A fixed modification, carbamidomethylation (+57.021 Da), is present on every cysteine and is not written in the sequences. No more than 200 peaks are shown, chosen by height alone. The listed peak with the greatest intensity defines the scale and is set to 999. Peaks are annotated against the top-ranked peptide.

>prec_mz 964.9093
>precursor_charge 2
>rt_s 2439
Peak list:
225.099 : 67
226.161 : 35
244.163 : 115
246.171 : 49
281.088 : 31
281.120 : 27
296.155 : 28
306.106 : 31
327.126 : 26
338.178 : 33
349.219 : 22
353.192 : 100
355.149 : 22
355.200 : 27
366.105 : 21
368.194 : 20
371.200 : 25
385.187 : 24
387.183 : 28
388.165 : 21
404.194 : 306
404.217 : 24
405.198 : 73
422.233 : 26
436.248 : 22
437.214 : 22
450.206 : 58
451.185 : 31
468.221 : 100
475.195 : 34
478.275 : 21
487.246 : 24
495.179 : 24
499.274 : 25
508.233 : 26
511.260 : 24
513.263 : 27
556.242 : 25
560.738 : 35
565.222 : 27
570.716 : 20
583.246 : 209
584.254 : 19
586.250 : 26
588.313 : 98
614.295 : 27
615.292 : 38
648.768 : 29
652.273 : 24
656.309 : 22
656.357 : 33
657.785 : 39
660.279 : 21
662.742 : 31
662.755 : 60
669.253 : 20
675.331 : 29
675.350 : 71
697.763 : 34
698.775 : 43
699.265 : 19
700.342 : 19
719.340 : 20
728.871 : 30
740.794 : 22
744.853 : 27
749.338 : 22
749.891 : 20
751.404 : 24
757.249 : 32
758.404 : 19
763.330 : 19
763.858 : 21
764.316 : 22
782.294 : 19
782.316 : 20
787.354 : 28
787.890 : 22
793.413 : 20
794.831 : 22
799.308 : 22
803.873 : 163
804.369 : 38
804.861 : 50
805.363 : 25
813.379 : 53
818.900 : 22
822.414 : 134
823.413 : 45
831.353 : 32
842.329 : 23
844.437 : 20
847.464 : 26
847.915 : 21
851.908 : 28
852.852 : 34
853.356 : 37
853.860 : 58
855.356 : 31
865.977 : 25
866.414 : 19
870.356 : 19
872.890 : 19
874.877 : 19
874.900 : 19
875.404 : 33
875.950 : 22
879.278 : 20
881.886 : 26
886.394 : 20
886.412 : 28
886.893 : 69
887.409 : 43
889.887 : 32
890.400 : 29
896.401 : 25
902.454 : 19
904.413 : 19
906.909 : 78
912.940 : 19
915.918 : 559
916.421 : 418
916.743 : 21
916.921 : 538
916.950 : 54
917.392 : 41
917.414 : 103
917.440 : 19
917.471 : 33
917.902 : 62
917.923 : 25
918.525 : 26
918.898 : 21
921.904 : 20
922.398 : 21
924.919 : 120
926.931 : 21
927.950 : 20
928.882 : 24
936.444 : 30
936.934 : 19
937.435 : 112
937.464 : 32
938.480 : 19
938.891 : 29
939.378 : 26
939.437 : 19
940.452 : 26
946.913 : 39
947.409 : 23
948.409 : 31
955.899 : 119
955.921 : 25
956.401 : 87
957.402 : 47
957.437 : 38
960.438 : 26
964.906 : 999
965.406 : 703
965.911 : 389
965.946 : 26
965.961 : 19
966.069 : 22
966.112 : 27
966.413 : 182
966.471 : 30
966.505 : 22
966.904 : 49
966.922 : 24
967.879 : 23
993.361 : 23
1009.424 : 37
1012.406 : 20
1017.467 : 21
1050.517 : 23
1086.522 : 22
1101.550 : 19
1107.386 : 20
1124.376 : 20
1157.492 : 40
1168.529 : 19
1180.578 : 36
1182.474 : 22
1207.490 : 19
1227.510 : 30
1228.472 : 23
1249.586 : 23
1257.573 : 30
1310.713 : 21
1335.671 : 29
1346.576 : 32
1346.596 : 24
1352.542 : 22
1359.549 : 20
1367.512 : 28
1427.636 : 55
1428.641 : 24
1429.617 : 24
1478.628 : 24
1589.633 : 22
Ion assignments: y2 at 244.163; y3 at 404.194; y5 at 588.313; y6 at 675.350; y7 at 822.414; y8 at 937.435; y9 at 1050.517; y11 at 1346.576; y14(2+) at 852.852; b2 at 225.099; b3 at 353.192; b4 at 468.221; b5 at 583.246; b7 at 879.278; b9 at 1107.386; y13-H3PO4 at 1478.628; y14-H3PO4(2+) at 803.873; b4-H2O at 450.206; b4-NH3 at 451.185; b6-H3PO4 at 652.273; b9-H3PO4 at 1009.424; b11-NH3(2+) at 662.742; b12-H3PO4(2+) at 657.785; b12-H2O(2+) at 697.763; b13-H3PO4 at 1427.636; prec-H3PO4(2+) at 915.918; prec-H2O(2+) at 955.899; prec(2+) at 964.906; y3 13C at 405.198; b5 13C at 584.254; y14-H3PO4(2+) 13C at 804.369; y7 13C at 823.413; y14(2+) 13C at 853.356; y14(2+) 13C2 at 853.860; prec-H3PO4(2+) 13C at 916.421; prec-H3PO4(2+) 13C2 at 916.921; prec-H2O(2+) 13C at 956.401; prec(2+) 13C at 965.406; prec(2+) 13C2 at 965.911; b13-H3PO4 13C at 1428.641
Rank 1: SHKDDS(+79.97)ELDFSALCPK
Chance of being right: 99%
Modifications: phosphorylation on S6 | Calculated mass: 1927.8023 Da | Precursor error: +0.9 ppm | Matched intensity: 57% | Bond coverage: 11 of 15 | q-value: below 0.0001 | From protein: Reticulophagy regulator 1 (RETREG1, Q9H6L5) | Species: Homo sapiens | Precursor neutral mass: 1927.804 Da

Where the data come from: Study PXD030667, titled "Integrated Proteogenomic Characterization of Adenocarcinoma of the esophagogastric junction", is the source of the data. The sample derives from Homo sapiens. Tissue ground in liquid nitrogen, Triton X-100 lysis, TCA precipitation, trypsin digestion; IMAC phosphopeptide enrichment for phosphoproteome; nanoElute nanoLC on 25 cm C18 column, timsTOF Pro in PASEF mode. Digestion: trypsin.